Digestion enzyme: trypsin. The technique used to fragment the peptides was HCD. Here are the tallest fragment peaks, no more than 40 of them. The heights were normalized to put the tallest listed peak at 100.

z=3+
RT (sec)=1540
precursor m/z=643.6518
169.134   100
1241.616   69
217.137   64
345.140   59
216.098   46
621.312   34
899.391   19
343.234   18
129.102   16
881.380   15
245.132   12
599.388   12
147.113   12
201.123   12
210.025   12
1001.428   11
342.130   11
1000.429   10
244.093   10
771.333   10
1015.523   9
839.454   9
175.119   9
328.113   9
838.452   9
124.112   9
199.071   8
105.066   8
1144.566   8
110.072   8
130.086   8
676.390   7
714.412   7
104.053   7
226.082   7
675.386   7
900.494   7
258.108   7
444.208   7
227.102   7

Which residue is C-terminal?
That is lysine (K).

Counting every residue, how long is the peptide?
16 residues in total.

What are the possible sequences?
{"LMSQEVPEDWDKQPVK": "99%"}

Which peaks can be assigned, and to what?
1241.62 (y10), 217.14 (a2), 345.14 (internal SQE), 621.31 (y10++), 343.23 (y3), 129.10 (y1-H2O), 245.13 (b2), 599.39 (y5), 147.11 (y1), 342.13 (internal PED), 771.33 (internal PEDWDK), 1015.52 (y8), 1144.57 (y9), 130.09 (y1-NH3), 714.41 (y6), 104.05 (imm. M), 900.49 (y7), 444.21 (internal SQEV)

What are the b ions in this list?
b2.

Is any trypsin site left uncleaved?
The sequence shows 1: after K12.

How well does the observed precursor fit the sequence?
m/z calculated: 643.6523. Resulting error: -0.7 ppm.